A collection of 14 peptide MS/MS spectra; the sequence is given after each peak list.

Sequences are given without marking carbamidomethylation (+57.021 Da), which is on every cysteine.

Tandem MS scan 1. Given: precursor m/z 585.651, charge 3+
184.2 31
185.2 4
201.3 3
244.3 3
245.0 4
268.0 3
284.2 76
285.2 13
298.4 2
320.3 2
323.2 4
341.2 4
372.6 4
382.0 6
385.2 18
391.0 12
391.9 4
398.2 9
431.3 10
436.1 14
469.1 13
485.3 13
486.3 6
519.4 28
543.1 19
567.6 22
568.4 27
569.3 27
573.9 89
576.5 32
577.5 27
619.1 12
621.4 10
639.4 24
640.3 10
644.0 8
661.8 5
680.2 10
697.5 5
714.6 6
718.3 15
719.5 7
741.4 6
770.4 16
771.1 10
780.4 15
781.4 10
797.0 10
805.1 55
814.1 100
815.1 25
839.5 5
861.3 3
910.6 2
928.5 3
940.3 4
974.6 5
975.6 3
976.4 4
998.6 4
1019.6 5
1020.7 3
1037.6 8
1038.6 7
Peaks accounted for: {"y2": 284.2, "y7++": 320.3, "y3-H2O": 323.2, "y3": 341.2, "y4": 398.2, "y5": 469.1, "y11++ or b5": 519.4, "y17+++": 543.1, "y13++": 619.1, "y7-H2O": 621.4, "y7": 639.4, "y7 M+1": 640.3, "b13++": 644.0, "b7": 718.3, "b7 M+1": 719.5, "y16++": 770.4, "b17++": 805.1, "y17++": 814.1, "y9": 839.5, "y11-H2O": 1019.6, "y11-H2O M+1": 1020.7, "y11": 1037.6}
Candidate peptides:
1. KSSSEAKPTSLGLAGGHK [99%]
Molecular formula: C74H127N23O26

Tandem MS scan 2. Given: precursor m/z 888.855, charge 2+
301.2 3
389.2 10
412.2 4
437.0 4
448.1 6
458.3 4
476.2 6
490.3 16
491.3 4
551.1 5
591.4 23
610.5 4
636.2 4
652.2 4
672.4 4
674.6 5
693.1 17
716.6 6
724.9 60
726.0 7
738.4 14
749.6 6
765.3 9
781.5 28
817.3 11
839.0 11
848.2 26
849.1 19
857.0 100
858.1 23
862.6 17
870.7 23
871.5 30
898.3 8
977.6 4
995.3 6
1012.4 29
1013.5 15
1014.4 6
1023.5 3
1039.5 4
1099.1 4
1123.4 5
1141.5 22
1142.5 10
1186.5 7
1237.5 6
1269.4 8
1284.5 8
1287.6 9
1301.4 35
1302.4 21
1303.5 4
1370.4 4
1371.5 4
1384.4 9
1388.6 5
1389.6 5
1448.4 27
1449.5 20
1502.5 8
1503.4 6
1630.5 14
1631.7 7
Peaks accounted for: {"a4": 301.2, "y3": 389.2, "a5": 448.1, "b5-H2O": 458.3, "b5": 476.2, "y4": 490.3, "y4 M+1": 491.3, "y5": 591.4, "b6": 636.2, "y11++": 724.9, "y6": 738.4, "b7": 765.3, "y12++": 781.5, "y13++": 817.3, "y7": 898.3, "y8-NH3": 995.3, "y8": 1012.4, "y8 M+1": 1013.5, "b9": 1039.5, "y9-H2O": 1123.4, "y9": 1141.5, "y9 M+1": 1142.5, "b10": 1186.5, "b11-H2O": 1269.4, "y10-NH3": 1284.5, "b11": 1287.6, "y10": 1301.4, "y10 M+1": 1302.4, "b12-H2O": 1370.4, "b12-NH3": 1371.5, "b12": 1388.6, "b12 M+1": 1389.6, "y11": 1448.4, "y11 M+1": 1449.5, "b13": 1502.5, "b13 M+1": 1503.4, "b14": 1630.5, "b14 M+1": 1631.7}
Candidate peptides:
1. SGAIM(+15.99)CENCM(+15.99)TTNQK [99%]
Molecular formula: C66H113N21O28S4

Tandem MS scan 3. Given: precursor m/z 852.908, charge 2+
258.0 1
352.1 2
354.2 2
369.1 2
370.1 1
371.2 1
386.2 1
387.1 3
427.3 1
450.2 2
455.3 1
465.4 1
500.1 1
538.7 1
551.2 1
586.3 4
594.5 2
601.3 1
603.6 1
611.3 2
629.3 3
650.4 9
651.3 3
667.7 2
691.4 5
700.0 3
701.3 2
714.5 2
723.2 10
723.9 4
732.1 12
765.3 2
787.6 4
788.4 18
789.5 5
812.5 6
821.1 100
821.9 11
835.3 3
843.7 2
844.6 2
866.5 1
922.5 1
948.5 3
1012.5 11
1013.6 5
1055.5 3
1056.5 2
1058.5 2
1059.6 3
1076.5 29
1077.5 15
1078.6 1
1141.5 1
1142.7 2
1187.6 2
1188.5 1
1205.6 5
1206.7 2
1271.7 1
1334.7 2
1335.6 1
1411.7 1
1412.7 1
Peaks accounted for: {"b3-NH3": 354.2, "y3": 450.2, "y10-H2O++": 594.5, "b5": 629.3, "y5": 650.4, "y5 M+1": 651.3, "y12-H2O++ or y12-NH3++": 723.2, "y12++": 732.1, "y6": 765.3, "b9": 1055.5, "b9 M+1": 1056.5, "y9-H2O": 1058.5, "y9-NH3": 1059.6, "y9": 1076.5, "y9 M+1": 1077.5, "y10": 1205.6, "y10 M+1": 1206.7, "y11": 1334.7, "y11 M+1": 1335.6, "b12": 1411.7, "b12 M+1": 1412.7}
Candidate peptides:
1. LEQEEPLTDAERM(+15.99)K [99%]
Molecular formula: C70H117N19O28S

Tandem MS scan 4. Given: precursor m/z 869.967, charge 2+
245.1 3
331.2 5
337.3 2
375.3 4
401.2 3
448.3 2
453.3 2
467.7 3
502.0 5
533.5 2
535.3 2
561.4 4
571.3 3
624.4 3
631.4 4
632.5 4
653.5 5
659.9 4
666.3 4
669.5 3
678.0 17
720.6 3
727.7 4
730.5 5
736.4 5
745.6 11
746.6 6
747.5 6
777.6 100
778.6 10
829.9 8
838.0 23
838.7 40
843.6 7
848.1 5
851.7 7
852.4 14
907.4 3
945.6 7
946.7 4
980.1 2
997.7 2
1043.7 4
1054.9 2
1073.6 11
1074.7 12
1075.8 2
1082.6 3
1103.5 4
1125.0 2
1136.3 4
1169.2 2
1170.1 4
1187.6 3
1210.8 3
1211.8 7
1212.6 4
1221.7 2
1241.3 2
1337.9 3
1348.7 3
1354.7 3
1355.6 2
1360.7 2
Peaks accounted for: {"y4": 448.3, "y5": 561.4, "y6": 632.5, "b6": 666.3, "y7": 745.6, "y7 M+1": 746.6, "y15++": 777.6, "b9": 907.4, "y9": 945.6, "y9 M+1": 946.7, "y11": 1073.6, "y12": 1210.8, "b14-H2O": 1360.7}
Candidate peptides:
1. GQPM(+15.99)VHGALSLALSSVR [99%]
Molecular formula: C74H127N23O23S

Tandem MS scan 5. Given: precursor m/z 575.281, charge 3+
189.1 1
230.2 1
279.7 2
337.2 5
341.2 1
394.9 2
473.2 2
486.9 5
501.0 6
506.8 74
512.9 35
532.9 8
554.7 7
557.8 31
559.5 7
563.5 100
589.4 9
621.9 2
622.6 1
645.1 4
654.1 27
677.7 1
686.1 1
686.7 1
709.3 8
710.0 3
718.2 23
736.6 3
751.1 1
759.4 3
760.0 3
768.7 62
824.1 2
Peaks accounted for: {"y4++": 279.7, "y5++": 337.2, "y12+++": 512.9, "y8++": 532.9, "y9++": 589.4, "y10++": 654.1, "y11-NH3++ or y11-H2O++": 709.3, "y11++": 718.2, "y12-H2O++": 759.4, "y12++": 768.7}
Candidate peptides:
1. STTQELM(+15.99)EDDRVKR [99%]
Molecular formula: C68H118N22O28S

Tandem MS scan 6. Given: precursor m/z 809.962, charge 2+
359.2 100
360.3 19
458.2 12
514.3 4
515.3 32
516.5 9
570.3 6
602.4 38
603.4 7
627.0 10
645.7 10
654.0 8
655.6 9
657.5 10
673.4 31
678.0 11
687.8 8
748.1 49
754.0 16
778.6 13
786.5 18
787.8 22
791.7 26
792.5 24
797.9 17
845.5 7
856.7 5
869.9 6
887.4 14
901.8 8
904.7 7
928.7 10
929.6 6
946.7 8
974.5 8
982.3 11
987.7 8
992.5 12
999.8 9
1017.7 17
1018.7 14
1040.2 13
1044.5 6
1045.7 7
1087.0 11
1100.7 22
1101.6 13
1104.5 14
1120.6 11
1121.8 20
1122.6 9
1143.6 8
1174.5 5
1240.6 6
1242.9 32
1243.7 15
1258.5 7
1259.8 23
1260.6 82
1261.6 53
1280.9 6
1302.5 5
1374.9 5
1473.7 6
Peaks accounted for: {"y11-H2O++": 678.0, "b7": 845.5, "y7": 887.4, "y8 or b8": 974.5, "y10": 1259.8}
Candidate peptides:
1. VFLRESLEQKLEK [90%]
Molecular formula: C73H123N19O22

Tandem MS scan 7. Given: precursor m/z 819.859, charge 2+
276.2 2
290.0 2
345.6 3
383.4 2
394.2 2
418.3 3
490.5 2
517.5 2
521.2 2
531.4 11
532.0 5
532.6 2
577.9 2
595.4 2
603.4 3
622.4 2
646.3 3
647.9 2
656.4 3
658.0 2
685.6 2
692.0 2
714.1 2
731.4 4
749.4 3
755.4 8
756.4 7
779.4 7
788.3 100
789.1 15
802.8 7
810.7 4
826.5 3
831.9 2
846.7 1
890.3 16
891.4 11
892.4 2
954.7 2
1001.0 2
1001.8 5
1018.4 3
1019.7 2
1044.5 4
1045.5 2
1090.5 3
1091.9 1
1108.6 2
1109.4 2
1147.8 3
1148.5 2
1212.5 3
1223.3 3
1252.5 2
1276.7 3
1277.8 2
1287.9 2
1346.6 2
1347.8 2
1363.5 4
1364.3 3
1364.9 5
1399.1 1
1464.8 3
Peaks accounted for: {"b2": 276.2, "y3": 418.3, "y4": 531.4, "b5-H2O": 603.4, "y5": 646.3, "b6-H2O": 731.4, "b6": 749.4, "y7": 890.3, "y7 M+1": 891.4, "y8": 1018.4, "b9-H2O": 1090.5, "b9": 1108.6, "y10": 1276.7, "y10 M+1": 1277.8, "y11": 1363.5, "y11 M+1": 1364.3, "b12": 1464.8}
Candidate peptides:
1. M(+15.99)KSEEQPM(+15.99)DLENR [99%]
Molecular formula: C64H107N19O27S2

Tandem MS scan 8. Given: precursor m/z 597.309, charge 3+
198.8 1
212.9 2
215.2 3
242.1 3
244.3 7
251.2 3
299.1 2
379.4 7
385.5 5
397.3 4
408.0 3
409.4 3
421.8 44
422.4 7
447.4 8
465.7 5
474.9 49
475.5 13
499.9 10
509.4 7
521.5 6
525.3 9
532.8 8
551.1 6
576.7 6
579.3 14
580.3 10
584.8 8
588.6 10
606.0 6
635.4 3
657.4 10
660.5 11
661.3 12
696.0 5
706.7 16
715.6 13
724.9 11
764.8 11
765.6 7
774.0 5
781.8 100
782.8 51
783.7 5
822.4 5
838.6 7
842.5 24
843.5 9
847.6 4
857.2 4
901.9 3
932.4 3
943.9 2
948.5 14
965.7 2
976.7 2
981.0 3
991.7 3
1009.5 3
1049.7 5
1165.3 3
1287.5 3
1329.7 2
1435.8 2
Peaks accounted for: {"b2": 242.1, "y7++": 421.8, "b8-H2O++": 465.7, "b8++": 474.9, "b12-H2O++ or b12-NH3++": 706.7, "b12++": 715.6, "b13++": 764.8, "y14-H2O++": 822.4, "y7": 842.5, "y7 M+1": 843.5, "b8": 948.5}
Candidate peptides:
1. QLM(+15.99)SELETLPRDVSR [90%]
Molecular formula: C74H128N22O27S

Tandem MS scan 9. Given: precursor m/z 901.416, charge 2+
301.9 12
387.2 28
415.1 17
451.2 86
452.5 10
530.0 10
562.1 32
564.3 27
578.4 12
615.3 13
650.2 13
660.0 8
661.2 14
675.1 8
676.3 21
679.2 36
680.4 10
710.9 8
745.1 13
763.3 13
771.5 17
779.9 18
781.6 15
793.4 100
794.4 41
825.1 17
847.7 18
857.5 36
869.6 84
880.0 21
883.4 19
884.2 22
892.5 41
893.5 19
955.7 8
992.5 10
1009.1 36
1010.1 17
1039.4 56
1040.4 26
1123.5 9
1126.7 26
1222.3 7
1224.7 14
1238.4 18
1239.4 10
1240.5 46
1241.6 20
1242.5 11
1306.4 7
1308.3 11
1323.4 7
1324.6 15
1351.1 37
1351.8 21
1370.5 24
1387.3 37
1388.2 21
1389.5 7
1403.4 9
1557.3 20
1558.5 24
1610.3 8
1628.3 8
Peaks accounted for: {"y4": 562.1, "b5-H2O": 661.2, "b5": 679.2, "b5 M+1": 680.4, "b7": 793.4, "b7 M+1": 794.4, "precursor-H2O++": 892.5, "y8": 1009.1, "y8 M+1": 1010.1, "y10": 1123.5, "b11-H2O": 1222.3, "b11": 1240.5, "b11 M+1": 1241.6}
Candidate peptides:
1. VYKCQGGSCLSRACR [90%]
Molecular formula: C71H120N26O23S3

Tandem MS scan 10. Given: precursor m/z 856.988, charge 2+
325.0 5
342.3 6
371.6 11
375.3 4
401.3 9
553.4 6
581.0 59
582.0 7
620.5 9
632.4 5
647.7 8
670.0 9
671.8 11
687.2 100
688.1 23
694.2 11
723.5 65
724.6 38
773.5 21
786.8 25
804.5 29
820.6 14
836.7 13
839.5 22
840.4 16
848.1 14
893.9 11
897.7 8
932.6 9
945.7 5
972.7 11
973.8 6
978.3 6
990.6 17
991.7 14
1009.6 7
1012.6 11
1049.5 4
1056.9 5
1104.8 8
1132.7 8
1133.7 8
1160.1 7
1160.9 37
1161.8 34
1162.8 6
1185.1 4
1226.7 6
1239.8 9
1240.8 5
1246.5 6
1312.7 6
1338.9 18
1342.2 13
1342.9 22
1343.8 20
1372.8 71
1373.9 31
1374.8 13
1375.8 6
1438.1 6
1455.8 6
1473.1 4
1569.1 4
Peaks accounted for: {"y3": 401.3, "b6": 553.4, "y11++": 581.0, "y13++": 687.2, "y6": 723.5, "y6 M+1": 724.6, "b9": 820.6, "y7": 836.7, "precursor-H2O++": 848.1, "b11-H2O": 972.7, "b11-H2O M+1": 973.8, "b11": 990.6, "y11": 1160.9, "y11 M+1": 1161.8, "b14": 1312.7, "y13": 1372.8, "y13 M+1": 1373.9}
Candidate peptides:
1. GLAVPDGPLGLPPKPER [90%]
Molecular formula: C78H129N21O22

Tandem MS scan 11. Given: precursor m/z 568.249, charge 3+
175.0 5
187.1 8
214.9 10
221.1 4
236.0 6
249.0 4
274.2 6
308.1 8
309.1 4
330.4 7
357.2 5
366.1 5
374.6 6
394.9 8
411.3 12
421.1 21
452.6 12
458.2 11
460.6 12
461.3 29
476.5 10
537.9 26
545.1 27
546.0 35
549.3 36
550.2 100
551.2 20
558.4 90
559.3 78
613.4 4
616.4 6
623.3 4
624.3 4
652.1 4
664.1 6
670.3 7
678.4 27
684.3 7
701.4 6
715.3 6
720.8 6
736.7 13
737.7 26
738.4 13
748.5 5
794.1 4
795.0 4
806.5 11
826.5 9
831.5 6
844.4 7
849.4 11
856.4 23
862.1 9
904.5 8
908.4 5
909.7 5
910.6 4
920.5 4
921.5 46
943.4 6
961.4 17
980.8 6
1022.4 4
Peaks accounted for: {"y1": 175.0, "b3": 357.2, "b4-NH3": 411.3, "b9++": 545.1, "y10-H2O++": 549.3, "y10++": 558.4, "b13++": 736.7}
Candidate peptides:
1. NELACEQDEGPLDGR [90%]
Molecular formula: C67H107N21O29S

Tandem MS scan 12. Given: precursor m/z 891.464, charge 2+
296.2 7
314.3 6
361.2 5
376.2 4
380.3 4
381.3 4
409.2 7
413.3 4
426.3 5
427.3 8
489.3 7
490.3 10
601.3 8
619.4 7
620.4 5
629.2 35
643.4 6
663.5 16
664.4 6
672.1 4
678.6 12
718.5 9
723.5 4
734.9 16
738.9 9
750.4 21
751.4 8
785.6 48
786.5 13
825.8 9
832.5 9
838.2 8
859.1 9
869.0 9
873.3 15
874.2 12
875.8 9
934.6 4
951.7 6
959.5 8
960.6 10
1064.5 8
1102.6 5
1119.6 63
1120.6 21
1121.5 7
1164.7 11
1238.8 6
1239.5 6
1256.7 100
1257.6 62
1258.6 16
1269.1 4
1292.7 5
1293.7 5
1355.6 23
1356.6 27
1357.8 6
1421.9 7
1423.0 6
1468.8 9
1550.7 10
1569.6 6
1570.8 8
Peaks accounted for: {"b3-H2O": 296.2, "b3": 314.3, "y3": 361.2, "b4-H2O": 409.2, "b4": 427.3, "y4": 490.3, "y5-H2O": 601.3, "y5": 619.4, "y10++": 629.2, "b6": 663.5, "b6 M+1": 664.4, "y11++": 678.6, "y6": 718.5, "y12++": 734.9, "y13++": 785.6, "b8-NH3": 934.6, "b8": 951.7, "y8": 959.5, "b9": 1064.5, "y9-NH3": 1102.6, "y9": 1119.6, "y9 M+1": 1120.6, "y10-H2O": 1238.8, "y10": 1256.7, "y10 M+1": 1257.6, "b11": 1292.7, "y11": 1355.6, "b12": 1421.9, "b12 M+1": 1423.0, "y12": 1468.8, "b13": 1550.7}
Candidate peptides:
1. LVTLVHCQLVEEEGR [99%]
Molecular formula: C76H128N22O25S

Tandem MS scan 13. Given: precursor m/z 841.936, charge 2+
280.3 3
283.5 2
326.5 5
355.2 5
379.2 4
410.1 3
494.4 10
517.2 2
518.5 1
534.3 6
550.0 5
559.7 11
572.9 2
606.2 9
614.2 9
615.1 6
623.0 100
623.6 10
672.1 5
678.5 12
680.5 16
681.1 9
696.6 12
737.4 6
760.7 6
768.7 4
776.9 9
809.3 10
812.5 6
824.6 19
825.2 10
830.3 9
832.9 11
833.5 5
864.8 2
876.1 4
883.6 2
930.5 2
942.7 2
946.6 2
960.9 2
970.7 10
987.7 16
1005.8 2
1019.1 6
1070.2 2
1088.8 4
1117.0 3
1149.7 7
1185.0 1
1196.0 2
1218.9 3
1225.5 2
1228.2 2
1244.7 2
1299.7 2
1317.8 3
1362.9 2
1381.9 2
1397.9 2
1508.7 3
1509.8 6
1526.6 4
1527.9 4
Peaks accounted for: {"y8++": 494.4, "y4": 534.3, "y10-H2O++": 614.2, "y10++": 623.0, "b6-H2O": 678.5, "y11++": 680.5, "b6": 696.6, "precursor-H2O++": 832.9, "y8-NH3": 970.7, "y8": 987.7, "b10": 1149.7, "y10": 1244.7, "b12-H2O": 1362.9, "b13": 1508.7}
Candidate peptides:
1. LPLDKEPARECAQR [90%]
Molecular formula: C70H119N23O23S

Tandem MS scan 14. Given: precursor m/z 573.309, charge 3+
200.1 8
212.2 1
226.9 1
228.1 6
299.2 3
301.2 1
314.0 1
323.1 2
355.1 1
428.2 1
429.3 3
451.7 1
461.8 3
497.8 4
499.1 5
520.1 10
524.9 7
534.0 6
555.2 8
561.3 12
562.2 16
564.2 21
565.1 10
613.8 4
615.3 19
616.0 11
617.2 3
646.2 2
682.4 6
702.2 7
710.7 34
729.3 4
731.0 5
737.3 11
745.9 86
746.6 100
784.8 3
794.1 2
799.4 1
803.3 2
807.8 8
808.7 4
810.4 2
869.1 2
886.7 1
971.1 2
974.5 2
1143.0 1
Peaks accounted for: {"b6++": 299.2, "b9++": 461.8, "y11++": 561.3, "b11++": 564.2, "y14++": 710.7, "y15-H2O++ or y15-NH3++": 745.9}
Candidate peptides:
1. LPSGKNILVFGEDGSGK [85%]
Molecular formula: C76H124N20O25

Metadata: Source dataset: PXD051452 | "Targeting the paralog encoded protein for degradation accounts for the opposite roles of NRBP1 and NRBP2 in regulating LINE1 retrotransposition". The biological source of the sample is Homo sapiens. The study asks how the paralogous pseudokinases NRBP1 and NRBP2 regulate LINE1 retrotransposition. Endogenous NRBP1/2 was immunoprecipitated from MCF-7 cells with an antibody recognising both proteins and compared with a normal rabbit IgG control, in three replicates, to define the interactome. Proteins were cut into peptides with trypsin. Fragment m/z values are accurate only to about 0.5.